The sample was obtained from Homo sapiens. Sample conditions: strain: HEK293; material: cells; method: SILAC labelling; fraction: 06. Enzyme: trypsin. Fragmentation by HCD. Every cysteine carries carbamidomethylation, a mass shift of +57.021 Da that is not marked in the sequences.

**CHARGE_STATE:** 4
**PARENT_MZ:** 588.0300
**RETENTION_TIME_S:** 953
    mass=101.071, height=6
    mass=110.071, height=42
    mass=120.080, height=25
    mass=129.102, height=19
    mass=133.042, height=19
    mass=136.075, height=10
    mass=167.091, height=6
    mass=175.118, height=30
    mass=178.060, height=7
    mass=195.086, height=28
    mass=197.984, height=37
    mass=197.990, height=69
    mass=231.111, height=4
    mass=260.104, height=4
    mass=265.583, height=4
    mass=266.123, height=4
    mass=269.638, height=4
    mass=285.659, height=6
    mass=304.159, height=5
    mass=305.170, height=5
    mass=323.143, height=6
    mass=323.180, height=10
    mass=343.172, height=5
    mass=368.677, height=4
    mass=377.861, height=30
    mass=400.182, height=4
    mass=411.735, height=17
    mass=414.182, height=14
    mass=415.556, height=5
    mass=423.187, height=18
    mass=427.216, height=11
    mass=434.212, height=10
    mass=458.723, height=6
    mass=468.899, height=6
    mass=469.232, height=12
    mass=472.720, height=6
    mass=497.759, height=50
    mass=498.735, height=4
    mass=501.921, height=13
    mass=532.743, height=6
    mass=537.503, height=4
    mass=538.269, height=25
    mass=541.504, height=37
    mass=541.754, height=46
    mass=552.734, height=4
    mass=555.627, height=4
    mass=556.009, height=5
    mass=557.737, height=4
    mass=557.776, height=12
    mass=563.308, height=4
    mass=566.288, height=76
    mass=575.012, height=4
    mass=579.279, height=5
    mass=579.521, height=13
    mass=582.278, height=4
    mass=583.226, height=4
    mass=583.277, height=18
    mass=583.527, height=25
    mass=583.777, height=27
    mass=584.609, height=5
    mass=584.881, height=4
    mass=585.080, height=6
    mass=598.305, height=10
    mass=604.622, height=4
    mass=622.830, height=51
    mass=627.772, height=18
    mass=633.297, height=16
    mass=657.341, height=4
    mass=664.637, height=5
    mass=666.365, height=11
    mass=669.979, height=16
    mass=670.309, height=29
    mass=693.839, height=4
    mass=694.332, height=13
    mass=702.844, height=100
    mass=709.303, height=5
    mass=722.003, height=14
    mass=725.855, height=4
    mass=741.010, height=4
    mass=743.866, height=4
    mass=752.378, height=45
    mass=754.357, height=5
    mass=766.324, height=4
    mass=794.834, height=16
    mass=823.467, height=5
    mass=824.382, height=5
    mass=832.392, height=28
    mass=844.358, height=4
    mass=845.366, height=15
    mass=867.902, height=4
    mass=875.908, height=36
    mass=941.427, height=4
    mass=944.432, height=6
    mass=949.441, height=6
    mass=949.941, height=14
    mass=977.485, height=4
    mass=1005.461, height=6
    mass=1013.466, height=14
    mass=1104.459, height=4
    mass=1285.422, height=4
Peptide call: KGHQFSCVCLHGDRKPHER selected as M+1
Match probability: 90%
Chemical formula: C98H154N36O28S2
Matched intensity: 71%
From protein: ATP-dependent RNA helicase DDX1 (DDX1, Q92499)
Location: 536-554
Observed mass: 2348.091 Da (M+1 peak)
Matched peaks: 101.071 imm. Q | 110.071 imm. H | 120.080 imm. F | 133.042 imm. C(cam) | 167.091 GH-CO internal | 175.118 y1 | 195.086 GH internal | 260.104 CV internal | 266.123 HQ internal | 269.638 y4++ | 304.159 y2 | 305.170 b3-H2O | 323.143 GHQ internal | 323.180 b3 | 343.172 b6++ | 377.861 y9+++ | 411.735 y6++ | 414.182 b7-H2O++ | 415.556 y10+++ | 423.187 b7++ | 434.212 b4-NH3 | 468.899 y11+++ | 469.232 y11+++ M+1 | 472.720 b8++ | 497.759 y8++ | 501.921 y12+++ | 538.269 y4 | 541.504 y17++++ | 541.754 y17++++ M+1 | 552.734 b9++ | 557.776 y9-NH3++ | 566.288 y9++ | 583.277 precursor-H2O++++ | 583.527 precursor-NH3++++ | 583.777 precursor-NH3++++ M+1 | 598.305 b5 | 622.830 y10++ | 633.297 y15+++ | 666.365 y5 | 693.839 y11-H2O++ | 694.332 y11-NH3++ | 702.844 y11++ | 743.866 y12-NH3++ | 752.378 y12++ | 832.392 y13++ | 845.366 b7 | 875.908 y14++ | 944.432 b8 | 949.441 y15++ | 949.941 y15++ M+1 | 977.485 y8-NH3 | 1013.466 y16++ | 1104.459 b9